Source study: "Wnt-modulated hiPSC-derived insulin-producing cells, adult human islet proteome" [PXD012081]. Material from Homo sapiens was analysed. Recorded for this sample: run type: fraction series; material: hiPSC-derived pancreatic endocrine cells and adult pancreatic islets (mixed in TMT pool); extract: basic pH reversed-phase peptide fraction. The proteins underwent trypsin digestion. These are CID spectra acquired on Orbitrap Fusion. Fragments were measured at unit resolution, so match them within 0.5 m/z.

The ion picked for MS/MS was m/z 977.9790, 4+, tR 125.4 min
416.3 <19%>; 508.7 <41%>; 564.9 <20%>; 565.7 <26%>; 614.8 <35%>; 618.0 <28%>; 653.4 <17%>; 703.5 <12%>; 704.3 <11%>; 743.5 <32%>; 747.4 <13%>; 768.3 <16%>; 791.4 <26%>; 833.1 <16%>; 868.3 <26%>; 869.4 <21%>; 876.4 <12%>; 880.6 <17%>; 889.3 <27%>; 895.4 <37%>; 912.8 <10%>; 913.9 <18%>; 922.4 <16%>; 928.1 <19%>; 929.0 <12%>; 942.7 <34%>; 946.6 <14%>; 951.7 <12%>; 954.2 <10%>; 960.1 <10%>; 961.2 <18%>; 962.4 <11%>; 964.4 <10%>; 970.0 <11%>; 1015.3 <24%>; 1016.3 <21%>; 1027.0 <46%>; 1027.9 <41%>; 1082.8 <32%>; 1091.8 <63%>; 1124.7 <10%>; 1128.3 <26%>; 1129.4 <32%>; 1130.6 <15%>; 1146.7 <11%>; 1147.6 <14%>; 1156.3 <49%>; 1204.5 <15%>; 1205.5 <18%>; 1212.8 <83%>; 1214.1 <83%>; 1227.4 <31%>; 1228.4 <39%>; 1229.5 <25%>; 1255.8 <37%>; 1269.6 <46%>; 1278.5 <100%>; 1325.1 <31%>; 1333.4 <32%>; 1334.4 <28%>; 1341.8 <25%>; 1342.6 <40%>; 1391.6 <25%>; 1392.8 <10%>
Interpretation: (tmt)-WPPEEFLVQEDEQDNC(cam)EETAK(tmt)ENK(tmt)EQ (very high)
PTMs: a TMT 6/10/11-plex tag on the N-terminus, carbamidomethylation on C16, a TMT 6/10/11-plex tag on K21 and a TMT 6/10/11-plex tag on K24
Error: +5.2 ppm
Explained intensity: 14%
Bonds covered: 8 of 25
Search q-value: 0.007
Source protein: Protein LBH (LBH, Q53QV2)
Marked peaks:
ion	m/z
b1	416.3
y8++	703.5
y4	747.4
b5	868.3
y5	876.4
y19+++	928.1
y13++	1027.0
y15-H2O++	1146.7
b8	1227.4
y18++	1341.8
y19++	1391.6